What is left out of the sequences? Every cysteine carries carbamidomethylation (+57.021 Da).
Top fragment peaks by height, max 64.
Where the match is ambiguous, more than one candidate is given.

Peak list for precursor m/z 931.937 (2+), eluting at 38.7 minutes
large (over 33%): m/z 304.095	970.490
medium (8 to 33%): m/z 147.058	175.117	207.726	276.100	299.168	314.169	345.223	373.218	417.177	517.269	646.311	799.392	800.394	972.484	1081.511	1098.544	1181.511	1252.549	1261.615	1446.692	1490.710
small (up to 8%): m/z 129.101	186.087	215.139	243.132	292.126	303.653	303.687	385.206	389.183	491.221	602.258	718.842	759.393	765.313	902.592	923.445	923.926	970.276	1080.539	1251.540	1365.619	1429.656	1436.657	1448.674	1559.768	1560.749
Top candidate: [+43.0058]-MEIGQYQPNLEGDGLR (fairly confident, 85%)
Modified residues: carbamylation on the N-terminus | Elemental formula: C78H123N23O28S | Theoretical neutral mass: 1861.8629 Da | Share of listed intensity explained: 71% | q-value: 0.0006 | Neutral mass: 1861.859 Da | Residues the ladder does not order: M1-E2, G4-Q5, P8-N9, G12-D13, G14-L15
Labelled peaks:
147.06	a1+
175.12	y1+
186.09	int. GQ
215.14	int. EI-CO
243.13	int. EI
276.10	a2+
292.13	int. QY
299.17	int. IGQ
304.10	b2+
345.22	y3+
389.18	a3+
417.18	b3+
517.27	y5+
602.26	b5+
646.31	y6+
759.39	y7+
765.31	b6+
970.49	y9+
1080.54	y10-H2O+
1081.51	y10-NH3+
1098.54	y10+
1261.62	y11+
1429.66	y13-NH3+
1446.69	y13+
1559.77	y14+

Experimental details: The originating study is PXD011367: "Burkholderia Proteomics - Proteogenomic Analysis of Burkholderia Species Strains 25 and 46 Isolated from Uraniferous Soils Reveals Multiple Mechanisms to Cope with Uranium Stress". Species: Burkholderia sp. H5.7(2011). Recorded for this sample: strain: SRS-46; genome: SAMN08567954; material: cells; treatment: uranyl nitrate; dose: 1000 µM uranium; time: 1 day; medium: 4 M medium with 0.04% yeast extract. Protein cleavage by trypsin. Measured on Q Exactive.